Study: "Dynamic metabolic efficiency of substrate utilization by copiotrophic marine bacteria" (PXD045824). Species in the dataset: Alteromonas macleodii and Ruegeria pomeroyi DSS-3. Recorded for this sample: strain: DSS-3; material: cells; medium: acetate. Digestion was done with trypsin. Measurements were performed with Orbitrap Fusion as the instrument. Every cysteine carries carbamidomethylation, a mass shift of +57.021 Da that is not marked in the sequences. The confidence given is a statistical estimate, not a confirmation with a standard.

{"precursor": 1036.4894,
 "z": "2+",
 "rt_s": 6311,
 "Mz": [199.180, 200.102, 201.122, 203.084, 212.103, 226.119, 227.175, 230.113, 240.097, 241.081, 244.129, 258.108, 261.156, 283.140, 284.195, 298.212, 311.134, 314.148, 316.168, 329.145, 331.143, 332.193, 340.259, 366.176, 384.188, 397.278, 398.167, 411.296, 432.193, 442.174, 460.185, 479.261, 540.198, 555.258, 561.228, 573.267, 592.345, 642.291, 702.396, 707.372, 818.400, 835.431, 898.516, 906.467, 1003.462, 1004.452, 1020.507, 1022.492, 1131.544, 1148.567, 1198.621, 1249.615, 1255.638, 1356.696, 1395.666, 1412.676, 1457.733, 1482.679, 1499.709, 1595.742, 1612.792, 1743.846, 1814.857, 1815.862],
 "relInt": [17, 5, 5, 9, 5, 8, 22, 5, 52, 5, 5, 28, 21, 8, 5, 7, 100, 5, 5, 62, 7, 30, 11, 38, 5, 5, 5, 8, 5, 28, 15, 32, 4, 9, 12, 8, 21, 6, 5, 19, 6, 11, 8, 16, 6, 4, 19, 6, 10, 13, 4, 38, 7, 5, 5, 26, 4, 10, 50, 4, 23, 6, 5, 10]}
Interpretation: EQAMLSYTQNAQDLFANK (prob. 0.99)
Modified residues: none
Molecular formula: C89H138N24O31S
Calculated monoisotopic mass: 2070.9681 Da
Error: -1.8 ppm
Matched intensity: 76%
Bond coverage: 15 of 17
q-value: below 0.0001
Source protein: BNR/Asp-box repeat domain protein (SPO2210, Q5LRB9)
Residues: 302-319
Organism: Ruegeria pomeroyi
Observed mass: 2070.964 Da
Peak identities: 311.134 b3-H2O, 329.145 b3, 240.097 b2-H2O, 1499.709 y13, 1249.615 y11, 479.261 y4, 332.193 y3, 442.174 b4-H2O, 258.108 b2, 1412.676 y12, 1612.792 y14, 592.345 y5, 261.156 y2, 707.372 y6, 1020.507 y9, 906.467 y8, 460.185 b4, 1148.567 y10, 835.431 y7, 1815.862 y16 13C, 1482.679 y13-NH3, 1131.544 y10-NH3, 555.258 b5-H2O, 203.084 int. AM, 573.267 b5, 331.143 int. QAM, 1743.846 y15, 818.400 y7-NH3, 642.291 b6-H2O, 316.168 int. AML, 200.102 int. QA, 230.113 a2, 244.129 y2-NH3, 201.122 int. LS, 1814.857 y16, 241.081 b2-NH3, 432.193 a4
Likely co-fragmented peptide: IILAVGNVEGVGAVDDQTTGGGGEPVFHTVAK, charge 3, m/z 1036.54; its peaks: 227.175 b2, 340.259 b3, 411.296 b4, 702.396 y6, 898.516 y8, 1198.621 y12, 1255.638 y13, 1356.696 y14, 1457.733 y15